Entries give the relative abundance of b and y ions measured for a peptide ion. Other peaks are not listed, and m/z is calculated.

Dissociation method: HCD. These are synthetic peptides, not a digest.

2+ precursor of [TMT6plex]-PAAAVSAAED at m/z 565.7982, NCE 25
{134.045, 7}[y1] {263.087, 37}[y2] {334.124, 20}[y3] {492.194, 10}[y5] {540.334, 24}[b4] {639.403, 61}[b5]
{726.435, 37}[b6] {797.472, 71}[b7] {868.509, 100}[b8]

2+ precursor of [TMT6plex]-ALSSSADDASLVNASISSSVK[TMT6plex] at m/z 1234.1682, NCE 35
{301.207, 64}[b1] {376.276, 100}[y1] {414.291, 51}[b2] {475.344, 25}[y2] {501.323, 37}[b3] {562.376, 37}[y3]
{588.355, 25}[b4] {649.408, 38}[y4] {675.387, 28}[b5] {736.440, 72}[y5] {746.425, 21}[b6] {849.524, 22}[y6]
{861.452, 57}[b7] {936.556, 37}[y7] {976.478, 85}[b8] {1007.593, 27}[y8] {1047.516, 36}[b9] {1121.636, 55}[y9]
{1134.548, 46}[b10] {1220.705, 33}[y10] {1247.632, 33}[b11] {1333.789, 13}[y11] {1346.700, 36}[b12] {1420.821, 15}[y12]
{1460.743, 17}[b13] {1491.858, 25}[y13] {1531.780, 13}[b14] {1606.885, 15}[y14] {1618.812, 8}[b15] {1721.912, 7}[y15]
{1731.896, 3}[b16] {1792.949, 3}[y16] {1879.981, 4}[y17] {1967.013, 3}[y18]

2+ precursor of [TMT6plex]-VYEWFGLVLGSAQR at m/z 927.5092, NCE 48
{175.119, 57}[y1] {303.178, 8}[y2] {329.239, 100}[b1] {374.215, 8}[y3] {461.247, 4}[y4] {492.302, 32}[b2]
{518.268, 7}[y5] {621.345, 46}[b3] {631.352, 5}[y6] {730.421, 3}[y7] {807.424, 16}[b4] {843.505, 1}[y8]
{900.526, 4}[y9] {954.492, 6}[b5] {1011.514, 19}[b6] {1047.595, 3}[y10] {1124.598, 3}[b7] {1233.674, 3}[y11]